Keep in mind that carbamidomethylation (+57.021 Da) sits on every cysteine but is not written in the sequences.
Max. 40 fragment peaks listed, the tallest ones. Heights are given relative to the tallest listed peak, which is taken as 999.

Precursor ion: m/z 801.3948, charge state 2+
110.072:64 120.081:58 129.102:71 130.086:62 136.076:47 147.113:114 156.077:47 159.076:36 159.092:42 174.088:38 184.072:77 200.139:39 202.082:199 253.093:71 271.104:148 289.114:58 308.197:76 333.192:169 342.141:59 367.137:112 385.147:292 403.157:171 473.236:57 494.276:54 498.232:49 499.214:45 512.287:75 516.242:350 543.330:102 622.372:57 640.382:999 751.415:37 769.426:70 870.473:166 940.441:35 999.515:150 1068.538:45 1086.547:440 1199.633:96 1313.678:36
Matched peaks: 147.11 is y1; 333.19 is y2; 543.33 is y4; 640.38 is y5; 769.43 is y6; 870.47 is y7; 999.52 is y8; 1086.55 is y9; 1199.63 is y10; 1313.68 is y11; 202.08 is b2; 289.11 is b3; 403.16 is b4; 516.24 is b5; 129.10 is y1-H2O; 130.09 is y1-NH3; 751.42 is y6-H2O; 1068.54 is y9-H2O; 184.07 is b2-H2O; 271.10 is b3-H2O; 385.15 is b4-H2O; 498.23 is b5-H2O; 499.21 is b5-NH3; 174.09 is a2; 308.20 is internal PPL; 494.28 is internal PPLW; 159.09 is immonium W
What it could be:
1. (carb)-GTSNLSETEPPLWK 0.99
Mods: carbamylation on the N-terminus; Monoisotopic mass: 1600.7733 Da; Precursor mass error: +1.1 ppm; Matched intensity: 85%; Organism: Homo sapiens

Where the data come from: The material is from Homo sapiens. The sample: material: saliva; clinical group: healthy; fraction: 4. Fragmentation | HCD.